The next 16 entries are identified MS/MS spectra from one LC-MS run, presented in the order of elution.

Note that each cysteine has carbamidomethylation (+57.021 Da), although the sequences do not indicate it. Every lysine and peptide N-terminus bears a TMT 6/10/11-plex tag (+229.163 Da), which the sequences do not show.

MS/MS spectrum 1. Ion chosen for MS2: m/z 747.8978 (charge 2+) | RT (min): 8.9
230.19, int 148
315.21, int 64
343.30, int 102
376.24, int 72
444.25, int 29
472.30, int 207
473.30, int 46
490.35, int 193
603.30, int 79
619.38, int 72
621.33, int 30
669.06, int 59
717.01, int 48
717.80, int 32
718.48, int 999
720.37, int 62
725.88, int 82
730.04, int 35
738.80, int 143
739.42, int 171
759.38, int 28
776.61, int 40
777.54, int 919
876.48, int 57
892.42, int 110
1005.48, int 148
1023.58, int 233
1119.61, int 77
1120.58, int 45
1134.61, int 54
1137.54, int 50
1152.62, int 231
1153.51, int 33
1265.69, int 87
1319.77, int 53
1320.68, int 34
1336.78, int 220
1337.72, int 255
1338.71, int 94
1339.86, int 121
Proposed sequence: IEMDGTENK (very strong)
Fragment matches:
230.19, int 148 ?
315.21, int 64 a1
343.30, int 102 b1
376.24, int 72 y1
444.25, int 29 a2
472.30, int 207 b2
473.30, int 46 ?
490.35, int 193 y2
603.30, int 79 b3
619.38, int 72 y3
621.33, int 30 ?
669.06, int 59 ?
717.01, int 48 ?
717.80, int 32 ?
718.48, int 999 b4
720.37, int 62 y4
725.88, int 82 ?
730.04, int 35 ?
738.80, int 143 precursor-H2O^2+
739.42, int 171 ?
759.38, int 28 y5-H2O
776.61, int 40 ?
777.54, int 919 y5
876.48, int 57 b6
892.42, int 110 y6
1005.48, int 148 b7
1023.58, int 233 y7
1119.61, int 77 b8
1120.58, int 45 b8 M+1
1134.61, int 54 y8-H2O
1137.54, int 50 ?
1152.62, int 231 y8
1153.51, int 33 y8 M+1
1265.69, int 87 ?
1319.77, int 53 ?
1320.68, int 34 ?
1336.78, int 220 ?
1337.72, int 255 ?
1338.71, int 94 ?
1339.86, int 121 ?

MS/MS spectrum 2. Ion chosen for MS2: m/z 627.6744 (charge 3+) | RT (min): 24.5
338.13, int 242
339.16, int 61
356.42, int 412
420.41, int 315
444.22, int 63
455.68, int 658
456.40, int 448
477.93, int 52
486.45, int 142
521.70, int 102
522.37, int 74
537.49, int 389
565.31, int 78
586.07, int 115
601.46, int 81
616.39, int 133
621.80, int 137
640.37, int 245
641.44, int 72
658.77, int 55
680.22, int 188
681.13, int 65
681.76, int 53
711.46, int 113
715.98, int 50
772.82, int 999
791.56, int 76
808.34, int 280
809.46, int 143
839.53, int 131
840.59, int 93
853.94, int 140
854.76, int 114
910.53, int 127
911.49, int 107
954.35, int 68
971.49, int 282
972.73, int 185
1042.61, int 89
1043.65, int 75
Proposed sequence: TLPVAQAYQDNLYR (very strong)
Fragment matches:
338.13, int 242 y2
339.16, int 61 ?
356.42, int 412 b5^2+
420.41, int 315 b6^2+
444.22, int 63 b2
455.68, int 658 b7^2+
456.40, int 448 ?
477.93, int 52 ?
486.45, int 142 y7^2+
521.70, int 102 y8^2+
522.37, int 74 ?
537.49, int 389 b8^2+
565.31, int 78 y4
586.07, int 115 y9^2+
601.46, int 81 b9^2+
616.39, int 133 ?
621.80, int 137 ?
640.37, int 245 b4
641.44, int 72 b4 M+1
658.77, int 55 b10^2+
680.22, int 188 y5
681.13, int 65 y5 M+1
681.76, int 53 ?
711.46, int 113 b5
715.98, int 50 b11^2+
772.82, int 999 b12^2+
791.56, int 76 ?
808.34, int 280 y6
809.46, int 143 y6 M+1
839.53, int 131 b6
840.59, int 93 ?
853.94, int 140 b13^2+
854.76, int 114 ?
910.53, int 127 b7
911.49, int 107 ?
954.35, int 68 y7-NH3
971.49, int 282 y7
972.73, int 185 ?
1042.61, int 89 ?
1043.65, int 75 ?

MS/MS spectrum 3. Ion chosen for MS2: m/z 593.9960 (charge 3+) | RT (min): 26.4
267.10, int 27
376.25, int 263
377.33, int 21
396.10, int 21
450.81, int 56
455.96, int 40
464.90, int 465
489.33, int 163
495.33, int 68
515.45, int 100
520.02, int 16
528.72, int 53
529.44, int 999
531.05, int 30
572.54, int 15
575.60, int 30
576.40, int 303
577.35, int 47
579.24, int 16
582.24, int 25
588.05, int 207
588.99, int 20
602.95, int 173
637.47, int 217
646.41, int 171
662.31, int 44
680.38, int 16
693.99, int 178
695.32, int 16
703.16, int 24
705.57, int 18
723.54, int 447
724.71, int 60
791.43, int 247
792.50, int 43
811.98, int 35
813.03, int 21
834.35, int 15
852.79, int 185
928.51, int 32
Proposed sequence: ISTMEHEFSIK (very strong)
Fragment matches:
267.10, int 27 ?
376.25, int 263 y1
377.33, int 21 y1 M+1
396.10, int 21 ?
450.81, int 56 ?
455.96, int 40 ?
464.90, int 465 b6^2+
489.33, int 163 y2
495.33, int 68 y6^2+
515.45, int 100 ?
520.02, int 16 ?
528.72, int 53 ?
529.44, int 999 b7^2+
531.05, int 30 ?
572.54, int 15 ?
575.60, int 30 ?
576.40, int 303 y3
577.35, int 47 y3 M+1
579.24, int 16 ?
582.24, int 25 ?
588.05, int 207 precursor-H2O^3+
588.99, int 20 ?
602.95, int 173 b8^2+
637.47, int 217 b9-H2O^2+
646.41, int 171 b9^2+
662.31, int 44 b4
680.38, int 16 ?
693.99, int 178 b10-H2O^2+
695.32, int 16 ?
703.16, int 24 ?
705.57, int 18 ?
723.54, int 447 y4
724.71, int 60 y4 M+1
791.43, int 247 b5
792.50, int 43 b5 M+1
811.98, int 35 ?
813.03, int 21 ?
834.35, int 15 ?
852.79, int 185 ?
928.51, int 32 b6

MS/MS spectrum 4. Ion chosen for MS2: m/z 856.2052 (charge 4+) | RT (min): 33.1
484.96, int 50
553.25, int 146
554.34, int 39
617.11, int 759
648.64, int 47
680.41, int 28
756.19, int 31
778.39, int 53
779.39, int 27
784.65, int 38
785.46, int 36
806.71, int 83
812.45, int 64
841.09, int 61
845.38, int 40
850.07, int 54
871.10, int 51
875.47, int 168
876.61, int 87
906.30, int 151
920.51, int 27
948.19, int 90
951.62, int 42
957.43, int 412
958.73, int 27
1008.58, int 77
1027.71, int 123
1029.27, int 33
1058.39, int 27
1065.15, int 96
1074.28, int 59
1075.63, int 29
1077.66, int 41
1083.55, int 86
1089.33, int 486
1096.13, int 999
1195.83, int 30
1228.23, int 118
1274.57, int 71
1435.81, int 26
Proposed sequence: LGPWERPTELCLETYDKPPQPPPSR (very strong)
Fragment matches:
484.96, int 50 b6^2+
553.25, int 146 y5
554.34, int 39 y5 M+1
617.11, int 759 y9^2+
648.64, int 47 ?
680.41, int 28 ?
756.19, int 31 ?
778.39, int 53 y7
779.39, int 27 y7 M+1
784.65, int 38 ?
785.46, int 36 ?
806.71, int 83 y12^2+
812.45, int 64 b5
841.09, int 61 ?
845.38, int 40 ?
850.07, int 54 ?
871.10, int 51 ?
875.47, int 168 y8
876.61, int 87 y8 M+1
906.30, int 151 b13^2+
920.51, int 27 ?
948.19, int 90 b14-NH3^2+
951.62, int 42 ?
957.43, int 412 b20^3+
958.73, int 27 ?
1008.58, int 77 ?
1027.71, int 123 ?
1029.27, int 33 ?
1058.39, int 27 ?
1065.15, int 96 ?
1074.28, int 59 ?
1075.63, int 29 ?
1077.66, int 41 ?
1083.55, int 86 b24^3+
1089.33, int 486 ?
1096.13, int 999 ?
1195.83, int 30 ?
1228.23, int 118 ?
1274.57, int 71 ?
1435.81, int 26 ?

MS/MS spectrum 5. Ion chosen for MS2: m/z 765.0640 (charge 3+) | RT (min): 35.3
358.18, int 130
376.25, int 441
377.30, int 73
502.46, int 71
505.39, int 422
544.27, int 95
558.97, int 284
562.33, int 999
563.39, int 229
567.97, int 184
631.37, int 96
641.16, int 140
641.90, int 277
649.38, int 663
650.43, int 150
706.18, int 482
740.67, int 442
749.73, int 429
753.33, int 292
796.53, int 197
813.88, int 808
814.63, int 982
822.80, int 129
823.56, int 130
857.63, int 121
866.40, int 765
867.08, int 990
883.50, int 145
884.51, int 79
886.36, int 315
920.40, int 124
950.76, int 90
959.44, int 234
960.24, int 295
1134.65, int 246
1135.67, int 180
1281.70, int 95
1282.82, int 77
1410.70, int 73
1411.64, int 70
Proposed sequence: QPSQSYTLFESFSGEK (very strong)
Fragment matches:
358.18, int 130 b1
376.25, int 441 y1
377.30, int 73 y1 M+1
502.46, int 71 ?
505.39, int 422 y2
544.27, int 95 y3-H2O
558.97, int 284 b8-H2O^2+
562.33, int 999 y3
563.39, int 229 y3 M+1
567.97, int 184 b8^2+
631.37, int 96 y4-H2O
641.16, int 140 ?
641.90, int 277 ?
649.38, int 663 y4
650.43, int 150 y4 M+1
706.18, int 482 b10^2+
740.67, int 442 b11-H2O^2+
749.73, int 429 b11^2+
753.33, int 292 ?
796.53, int 197 y5
813.88, int 808 b12-H2O^2+
814.63, int 982 ?
822.80, int 129 b12^2+
823.56, int 130 ?
857.63, int 121 b13-H2O^2+
866.40, int 765 b13^2+
867.08, int 990 ?
883.50, int 145 y6
884.51, int 79 y6 M+1
886.36, int 315 ?
920.40, int 124 b6
950.76, int 90 b15-H2O^2+
959.44, int 234 b15^2+
960.24, int 295 ?
1134.65, int 246 b8
1135.67, int 180 b8 M+1
1281.70, int 95 b9
1282.82, int 77 b9 M+1
1410.70, int 73 b10
1411.64, int 70 b10 M+1

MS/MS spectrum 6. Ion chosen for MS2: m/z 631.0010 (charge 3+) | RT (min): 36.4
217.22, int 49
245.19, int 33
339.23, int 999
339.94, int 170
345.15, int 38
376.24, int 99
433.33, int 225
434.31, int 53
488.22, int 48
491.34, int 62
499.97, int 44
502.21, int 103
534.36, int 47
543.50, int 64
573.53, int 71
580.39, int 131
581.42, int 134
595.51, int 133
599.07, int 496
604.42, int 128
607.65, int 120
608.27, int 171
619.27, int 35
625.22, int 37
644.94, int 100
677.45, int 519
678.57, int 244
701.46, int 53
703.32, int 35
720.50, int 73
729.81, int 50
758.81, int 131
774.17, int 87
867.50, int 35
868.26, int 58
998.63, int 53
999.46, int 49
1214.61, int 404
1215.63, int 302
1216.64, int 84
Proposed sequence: LTFEYDSEPFGK (very strong)
Fragment matches:
217.22, int 49 y2^2+
245.19, int 33 ?
339.23, int 999 y4^2+
339.94, int 170 ?
345.15, int 38 ?
376.24, int 99 y1
433.33, int 225 y2
434.31, int 53 y2 M+1
488.22, int 48 ?
491.34, int 62 ?
499.97, int 44 b6^2+
502.21, int 103 ?
534.36, int 47 b7-H2O^2+
543.50, int 64 b7^2+
573.53, int 71 b3-H2O
580.39, int 131 y3
581.42, int 134 ?
595.51, int 133 ?
599.07, int 496 b8-H2O^2+
604.42, int 128 ?
607.65, int 120 ?
608.27, int 171 b8^2+
619.27, int 35 ?
625.22, int 37 precursor-H2O^3+
644.94, int 100 ?
677.45, int 519 y4
678.57, int 244 y4 M+1
701.46, int 53 ?
703.32, int 35 ?
720.50, int 73 b4
729.81, int 50 b10^2+
758.81, int 131 b11^2+
774.17, int 87 ?
867.50, int 35 ?
868.26, int 58 ?
998.63, int 53 b6
999.46, int 49 ?
1214.61, int 404 b8
1215.63, int 302 b8 M+1
1216.64, int 84 ?

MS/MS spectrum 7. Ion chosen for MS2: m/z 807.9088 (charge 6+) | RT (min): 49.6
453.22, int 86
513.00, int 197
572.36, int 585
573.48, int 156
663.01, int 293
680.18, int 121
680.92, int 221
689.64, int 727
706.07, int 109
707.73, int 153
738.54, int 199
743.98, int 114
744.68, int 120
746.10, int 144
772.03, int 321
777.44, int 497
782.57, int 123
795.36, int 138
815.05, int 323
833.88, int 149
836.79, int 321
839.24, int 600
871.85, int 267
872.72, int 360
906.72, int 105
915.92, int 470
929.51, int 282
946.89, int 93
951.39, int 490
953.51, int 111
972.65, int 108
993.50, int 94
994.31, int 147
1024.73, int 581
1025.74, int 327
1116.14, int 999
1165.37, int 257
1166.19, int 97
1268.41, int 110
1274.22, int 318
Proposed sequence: LQAYLEEHAEEEANEEDVLGDETEEEETKPIELPVK (strong)
Fragment matches:
453.22, int 86 b2-H2O
513.00, int 197 y7^2+
572.36, int 585 y3
573.48, int 156 y3 M+1
663.01, int 293 ?
680.18, int 121 ?
680.92, int 221 ?
689.64, int 727 ?
706.07, int 109 ?
707.73, int 153 b10^2+
738.54, int 199 ?
743.98, int 114 ?
744.68, int 120 ?
746.10, int 144 ?
772.03, int 321 b11^2+
777.44, int 497 ?
782.57, int 123 ?
795.36, int 138 ?
815.05, int 323 ?
833.88, int 149 ?
836.79, int 321 b12^2+
839.24, int 600 y18^3+
871.85, int 267 b13^2+ or y19^3+
872.72, int 360 ?
906.72, int 105 ?
915.92, int 470 ?
929.51, int 282 ?
946.89, int 93 ?
951.39, int 490 ?
953.51, int 111 y21^3+
972.65, int 108 ?
993.50, int 94 b15^2+
994.31, int 147 ?
1024.73, int 581 y7
1025.74, int 327 y7 M+1
1116.14, int 999 ?
1165.37, int 257 b18^2+
1166.19, int 97 ?
1268.41, int 110 ?
1274.22, int 318 ?

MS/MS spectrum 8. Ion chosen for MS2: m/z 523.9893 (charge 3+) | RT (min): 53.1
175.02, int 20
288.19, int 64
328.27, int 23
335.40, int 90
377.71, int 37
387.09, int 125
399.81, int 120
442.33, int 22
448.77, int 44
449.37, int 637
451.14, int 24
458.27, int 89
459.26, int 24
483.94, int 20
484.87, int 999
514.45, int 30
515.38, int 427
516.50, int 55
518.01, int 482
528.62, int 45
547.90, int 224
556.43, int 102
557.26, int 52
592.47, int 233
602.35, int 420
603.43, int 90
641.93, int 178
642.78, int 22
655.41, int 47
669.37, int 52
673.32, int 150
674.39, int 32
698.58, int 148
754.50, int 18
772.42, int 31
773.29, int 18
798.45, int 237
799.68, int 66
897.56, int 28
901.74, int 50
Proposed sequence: VNILEVASGAVLR (very strong)
Fragment matches:
175.02, int 20 y1
288.19, int 64 y2
328.27, int 23 y7-H2O^2+
335.40, int 90 b4^2+
377.71, int 37 y8-H2O^2+
387.09, int 125 y3 or y8^2+
399.81, int 120 b5^2+
442.33, int 22 y9-H2O^2+
448.77, int 44 ?
449.37, int 637 b6^2+
451.14, int 24 y9^2+
458.27, int 89 y4
459.26, int 24 y4 M+1
483.94, int 20 ?
484.87, int 999 b7^2+
514.45, int 30 ?
515.38, int 427 y5
516.50, int 55 y5 M+1
518.01, int 482 precursor-H2O^3+
528.62, int 45 ?
547.90, int 224 b9-H2O^2+
556.43, int 102 b3
557.26, int 52 ?
592.47, int 233 b10^2+
602.35, int 420 y6
603.43, int 90 y6 M+1
641.93, int 178 b11^2+
642.78, int 22 ?
655.41, int 47 y7-H2O
669.37, int 52 b4
673.32, int 150 y7
674.39, int 32 y7 M+1
698.58, int 148 b12^2+
754.50, int 18 ?
772.42, int 31 y8
773.29, int 18 y8 M+1
798.45, int 237 b5
799.68, int 66 ?
897.56, int 28 b6
901.74, int 50 ?

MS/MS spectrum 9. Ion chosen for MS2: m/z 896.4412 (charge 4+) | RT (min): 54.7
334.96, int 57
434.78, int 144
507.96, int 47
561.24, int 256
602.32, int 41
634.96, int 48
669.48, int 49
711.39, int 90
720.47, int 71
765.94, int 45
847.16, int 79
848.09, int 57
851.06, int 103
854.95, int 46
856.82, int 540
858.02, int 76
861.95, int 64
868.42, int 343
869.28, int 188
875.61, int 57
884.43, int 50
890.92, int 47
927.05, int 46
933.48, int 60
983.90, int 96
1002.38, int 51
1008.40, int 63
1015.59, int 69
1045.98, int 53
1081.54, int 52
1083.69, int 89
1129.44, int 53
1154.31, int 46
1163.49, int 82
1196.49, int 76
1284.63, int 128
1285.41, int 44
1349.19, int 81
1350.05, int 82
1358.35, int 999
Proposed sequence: GEVIPEHEFATGPVCLDDENEFPPIILCR (strong)
Fragment matches:
334.96, int 57 y2
434.78, int 144 y7^2+
507.96, int 47 ?
561.24, int 256 y4
602.32, int 41 ?
634.96, int 48 ?
669.48, int 49 ?
711.39, int 90 b11-H2O^2+
720.47, int 71 b11^2+
765.94, int 45 ?
847.16, int 79 b14^2+
848.09, int 57 ?
851.06, int 103 ?
854.95, int 46 ?
856.82, int 540 y14-H2O^2+ or b21^3+
858.02, int 76 ?
861.95, int 64 ?
868.42, int 343 y7
869.28, int 188 y7 M+1
875.61, int 57 ?
884.43, int 50 ?
890.92, int 47 ?
927.05, int 46 b15^2+
933.48, int 60 ?
983.90, int 96 b16^2+
1002.38, int 51 ?
1008.40, int 63 ?
1015.59, int 69 y8
1045.98, int 53 ?
1081.54, int 52 ?
1083.69, int 89 ?
1129.44, int 53 ?
1154.31, int 46 ?
1163.49, int 82 b19^2+
1196.49, int 76 ?
1284.63, int 128 b21^2+
1285.41, int 44 ?
1349.19, int 81 b22-H2O^2+
1350.05, int 82 ?
1358.35, int 999 b22^2+

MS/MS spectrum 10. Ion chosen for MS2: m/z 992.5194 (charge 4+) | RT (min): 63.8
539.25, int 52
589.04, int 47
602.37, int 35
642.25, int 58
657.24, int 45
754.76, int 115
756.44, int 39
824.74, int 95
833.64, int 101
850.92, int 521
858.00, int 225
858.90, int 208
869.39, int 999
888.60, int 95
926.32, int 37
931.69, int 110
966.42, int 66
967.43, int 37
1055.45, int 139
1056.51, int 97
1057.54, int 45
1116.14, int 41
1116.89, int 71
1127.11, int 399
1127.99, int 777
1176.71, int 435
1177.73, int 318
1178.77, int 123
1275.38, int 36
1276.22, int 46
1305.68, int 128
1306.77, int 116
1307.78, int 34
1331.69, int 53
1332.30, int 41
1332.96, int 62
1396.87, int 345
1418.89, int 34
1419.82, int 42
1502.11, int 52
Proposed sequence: VLALYNQHNPGASAAPCCVPQALEPLPIVYYVGR (strong)
Fragment matches:
539.25, int 52 ?
589.04, int 47 y10^2+
602.37, int 35 ?
642.25, int 58 ?
657.24, int 45 y5
754.76, int 115 b12^2+
756.44, int 39 y6
824.74, int 95 ?
833.64, int 101 b14^2+
850.92, int 521 ?
858.00, int 225 y15^2+
858.90, int 208 ?
869.39, int 999 y7
888.60, int 95 ?
926.32, int 37 ?
931.69, int 110 ?
966.42, int 66 y8
967.43, int 37 y8 M+1
1055.45, int 139 ?
1056.51, int 97 ?
1057.54, int 45 ?
1116.14, int 41 y19^2+
1116.89, int 71 ?
1127.11, int 399 b19^2+
1127.99, int 777 ?
1176.71, int 435 y10
1177.73, int 318 y10 M+1
1178.77, int 123 ?
1275.38, int 36 b22^2+
1276.22, int 46 ?
1305.68, int 128 y11
1306.77, int 116 y11 M+1
1307.78, int 34 ?
1331.69, int 53 b23^2+
1332.30, int 41 ?
1332.96, int 62 ?
1396.87, int 345 ?
1418.89, int 34 y12
1419.82, int 42 b11-NH3
1502.11, int 52 ?

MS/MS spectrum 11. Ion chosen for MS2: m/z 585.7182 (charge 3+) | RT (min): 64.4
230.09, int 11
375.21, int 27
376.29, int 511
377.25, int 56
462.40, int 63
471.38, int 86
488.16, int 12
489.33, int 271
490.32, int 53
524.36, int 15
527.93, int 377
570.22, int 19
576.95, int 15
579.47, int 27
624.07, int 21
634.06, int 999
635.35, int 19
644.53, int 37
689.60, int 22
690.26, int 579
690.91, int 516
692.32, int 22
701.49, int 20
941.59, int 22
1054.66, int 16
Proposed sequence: ETLAPSLLLVLK (strong)
Fragment matches:
230.09, int 11 ?
375.21, int 27 ?
376.29, int 511 y1
377.25, int 56 y1 M+1
462.40, int 63 b7-H2O^2+
471.38, int 86 y2-H2O or b7^2+
488.16, int 12 ?
489.33, int 271 y2
490.32, int 53 y2 M+1
524.36, int 15 ?
527.93, int 377 b8^2+
570.22, int 19 ?
576.95, int 15 ?
579.47, int 27 ?
624.07, int 21 ?
634.06, int 999 b10^2+
635.35, int 19 ?
644.53, int 37 b4
689.60, int 22 ?
690.26, int 579 ?
690.91, int 516 b11^2+
692.32, int 22 ?
701.49, int 20 y4
941.59, int 22 b7
1054.66, int 16 b8

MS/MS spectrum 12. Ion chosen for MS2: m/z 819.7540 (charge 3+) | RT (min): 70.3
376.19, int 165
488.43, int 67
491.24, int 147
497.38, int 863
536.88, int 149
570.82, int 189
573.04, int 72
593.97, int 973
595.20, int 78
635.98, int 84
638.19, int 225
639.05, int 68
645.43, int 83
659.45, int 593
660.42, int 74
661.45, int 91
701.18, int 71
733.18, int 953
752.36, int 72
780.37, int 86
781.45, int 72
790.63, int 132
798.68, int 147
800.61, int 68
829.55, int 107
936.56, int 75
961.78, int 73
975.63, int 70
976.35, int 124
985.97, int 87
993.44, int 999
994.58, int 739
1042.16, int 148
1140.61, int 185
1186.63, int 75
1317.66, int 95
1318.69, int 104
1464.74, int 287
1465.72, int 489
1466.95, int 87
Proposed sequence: IVMQELQDMFPEEFDK (very strong)
Fragment matches:
376.19, int 165 y1
488.43, int 67 ?
491.24, int 147 y2
497.38, int 863 y6^2+
536.88, int 149 ?
570.82, int 189 y7^2+
573.04, int 72 ?
593.97, int 973 b8^2+
595.20, int 78 ?
635.98, int 84 ?
638.19, int 225 y3
639.05, int 68 y3 M+1
645.43, int 83 ?
659.45, int 593 b9^2+
660.42, int 74 ?
661.45, int 91 ?
701.18, int 71 ?
733.18, int 953 b10^2+
752.36, int 72 ?
780.37, int 86 ?
781.45, int 72 ?
790.63, int 132 ?
798.68, int 147 ?
800.61, int 68 ?
829.55, int 107 ?
936.56, int 75 ?
961.78, int 73 ?
975.63, int 70 ?
976.35, int 124 y6-NH3
985.97, int 87 ?
993.44, int 999 y6
994.58, int 739 y6 M+1
1042.16, int 148 ?
1140.61, int 185 y7
1186.63, int 75 b8
1317.66, int 95 b9
1318.69, int 104 ?
1464.74, int 287 b10
1465.72, int 489 ?
1466.95, int 87 ?

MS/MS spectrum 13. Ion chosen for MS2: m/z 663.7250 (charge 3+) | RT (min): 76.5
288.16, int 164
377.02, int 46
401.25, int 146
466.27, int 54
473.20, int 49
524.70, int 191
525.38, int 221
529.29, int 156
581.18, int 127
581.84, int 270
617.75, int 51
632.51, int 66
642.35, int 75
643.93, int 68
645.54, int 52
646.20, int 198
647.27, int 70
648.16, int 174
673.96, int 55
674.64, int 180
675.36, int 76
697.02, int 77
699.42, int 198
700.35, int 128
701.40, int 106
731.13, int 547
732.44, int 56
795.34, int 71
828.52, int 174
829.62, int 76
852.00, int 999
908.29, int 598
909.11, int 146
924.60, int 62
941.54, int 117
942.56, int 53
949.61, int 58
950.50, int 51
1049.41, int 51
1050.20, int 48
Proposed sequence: IYDITNVLEGIQLIR (strong)
Fragment matches:
288.16, int 164 y2
377.02, int 46 ?
401.25, int 146 y3
466.27, int 54 ?
473.20, int 49 ?
524.70, int 191 b7^2+
525.38, int 221 ?
529.29, int 156 y4
581.18, int 127 ?
581.84, int 270 b8^2+
617.75, int 51 ?
632.51, int 66 ?
642.35, int 75 y5
643.93, int 68 ?
645.54, int 52 ?
646.20, int 198 b9^2+
647.27, int 70 ?
648.16, int 174 ?
673.96, int 55 ?
674.64, int 180 b10^2+
675.36, int 76 ?
697.02, int 77 ?
699.42, int 198 y6
700.35, int 128 ?
701.40, int 106 ?
731.13, int 547 b11^2+
732.44, int 56 ?
795.34, int 71 ?
828.52, int 174 y7
829.62, int 76 y7 M+1
852.00, int 999 ?
908.29, int 598 b14^2+
909.11, int 146 ?
924.60, int 62 y8-NH3
941.54, int 117 y8
942.56, int 53 y8 M+1
949.61, int 58 b6
950.50, int 51 ?
1049.41, int 51 ?
1050.20, int 48 ?

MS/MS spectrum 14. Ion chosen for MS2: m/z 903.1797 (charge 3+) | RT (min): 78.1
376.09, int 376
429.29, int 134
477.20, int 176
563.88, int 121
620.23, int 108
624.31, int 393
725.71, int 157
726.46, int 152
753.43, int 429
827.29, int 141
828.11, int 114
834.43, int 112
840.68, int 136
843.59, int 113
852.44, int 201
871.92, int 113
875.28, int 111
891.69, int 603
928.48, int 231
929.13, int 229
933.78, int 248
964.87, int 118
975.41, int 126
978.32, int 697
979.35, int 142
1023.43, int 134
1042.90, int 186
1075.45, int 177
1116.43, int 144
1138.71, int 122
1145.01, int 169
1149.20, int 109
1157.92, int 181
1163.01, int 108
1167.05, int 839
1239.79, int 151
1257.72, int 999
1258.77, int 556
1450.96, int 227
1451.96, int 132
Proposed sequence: LMISAGQLTLPMEAGLVEFTK (strong)
Fragment matches:
376.09, int 376 y1
429.29, int 134 ?
477.20, int 176 y2
563.88, int 121 ?
620.23, int 108 ?
624.31, int 393 y3
725.71, int 157 y11^2+
726.46, int 152 ?
753.43, int 429 y4
827.29, int 141 ?
828.11, int 114 ?
834.43, int 112 y5-H2O or b14-H2O^2+
840.68, int 136 ?
843.59, int 113 b14^2+
852.44, int 201 y5
871.92, int 113 b15^2+
875.28, int 111 ?
891.69, int 603 ?
928.48, int 231 b16^2+
929.13, int 229 ?
933.78, int 248 ?
964.87, int 118 ?
975.41, int 126 ?
978.32, int 697 b17^2+
979.35, int 142 ?
1023.43, int 134 ?
1042.90, int 186 b18^2+
1075.45, int 177 ?
1116.43, int 144 ?
1138.71, int 122 ?
1145.01, int 169 ?
1149.20, int 109 ?
1157.92, int 181 ?
1163.01, int 108 ?
1167.05, int 839 b20^2+
1239.79, int 151 b10-H2O
1257.72, int 999 b10
1258.77, int 556 b10 M+1
1450.96, int 227 y11
1451.96, int 132 y11 M+1

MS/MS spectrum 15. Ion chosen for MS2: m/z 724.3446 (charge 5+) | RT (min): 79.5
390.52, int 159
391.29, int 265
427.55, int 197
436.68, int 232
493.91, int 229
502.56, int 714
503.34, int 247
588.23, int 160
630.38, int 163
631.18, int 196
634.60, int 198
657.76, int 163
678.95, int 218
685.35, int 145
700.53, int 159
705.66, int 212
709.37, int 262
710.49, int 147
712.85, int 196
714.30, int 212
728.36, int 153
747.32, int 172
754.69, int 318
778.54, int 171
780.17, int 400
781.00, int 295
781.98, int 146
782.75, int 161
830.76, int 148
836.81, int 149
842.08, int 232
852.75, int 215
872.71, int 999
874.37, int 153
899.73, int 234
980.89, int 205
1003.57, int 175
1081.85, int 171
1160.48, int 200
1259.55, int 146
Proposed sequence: LSASTSNLPCWLVEEFVVAEECSPCSNFR (strong)
Fragment matches:
390.52, int 159 ?
391.29, int 265 ?
427.55, int 197 ?
436.68, int 232 ?
493.91, int 229 ?
502.56, int 714 b8^2+
503.34, int 247 ?
588.23, int 160 b4
630.38, int 163 ?
631.18, int 196 ?
634.60, int 198 ?
657.76, int 163 ?
678.95, int 218 y11^2+
685.35, int 145 ?
700.53, int 159 ?
705.66, int 212 ?
709.37, int 262 ?
710.49, int 147 ?
712.85, int 196 ?
714.30, int 212 ?
728.36, int 153 y12^2+
747.32, int 172 ?
754.69, int 318 ?
778.54, int 171 ?
780.17, int 400 y6
781.00, int 295 ?
781.98, int 146 ?
782.75, int 161 ?
830.76, int 148 ?
836.81, int 149 ?
842.08, int 232 ?
852.75, int 215 ?
872.71, int 999 ?
874.37, int 153 ?
899.73, int 234 ?
980.89, int 205 y16^2+
1003.57, int 175 b8
1081.85, int 171 ?
1160.48, int 200 ?
1259.55, int 146 y20^2+

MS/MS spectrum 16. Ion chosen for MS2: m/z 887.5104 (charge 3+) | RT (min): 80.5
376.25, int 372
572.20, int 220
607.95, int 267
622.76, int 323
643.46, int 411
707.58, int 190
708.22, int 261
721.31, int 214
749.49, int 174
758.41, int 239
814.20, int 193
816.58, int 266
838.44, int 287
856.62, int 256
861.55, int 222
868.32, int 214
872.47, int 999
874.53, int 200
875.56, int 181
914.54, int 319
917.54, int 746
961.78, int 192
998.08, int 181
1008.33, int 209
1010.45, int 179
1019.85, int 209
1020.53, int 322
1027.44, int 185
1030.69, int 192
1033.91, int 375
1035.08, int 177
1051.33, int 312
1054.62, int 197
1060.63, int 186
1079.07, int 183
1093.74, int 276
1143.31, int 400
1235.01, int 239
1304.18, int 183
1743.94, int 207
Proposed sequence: ALEGTLSELAAETDLPVVFVK (strong)
Fragment matches:
376.25, int 372 y1
572.20, int 220 b9^2+ or a4
607.95, int 267 b10^2+
622.76, int 323 ?
643.46, int 411 b11^2+
707.58, int 190 ?
708.22, int 261 b12^2+
721.31, int 214 y4
749.49, int 174 b13-H2O^2+
758.41, int 239 b13^2+
814.20, int 193 b6
816.58, int 266 ?
838.44, int 287 ?
856.62, int 256 ?
861.55, int 222 ?
868.32, int 214 ?
872.47, int 999 b15^2+
874.53, int 200 ?
875.56, int 181 ?
914.54, int 319 ?
917.54, int 746 y6
961.78, int 192 b17-H2O^2+
998.08, int 181 ?
1008.33, int 209 ?
1010.45, int 179 ?
1019.85, int 209 ?
1020.53, int 322 b18^2+
1027.44, int 185 ?
1030.69, int 192 y7
1033.91, int 375 ?
1035.08, int 177 ?
1051.33, int 312 ?
1054.62, int 197 ?
1060.63, int 186 ?
1079.07, int 183 ?
1093.74, int 276 b19^2+
1143.31, int 400 b20^2+
1235.01, int 239 ?
1304.18, int 183 ?
1743.94, int 207 b15

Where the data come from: The sample analysed here came from Homo sapiens. The sample: material: cell line lysate. The proteins were cleaved with trypsin. Instrument: Orbitrap Fusion, CID. Fragments were measured at unit resolution, so match them within 0.5 m/z.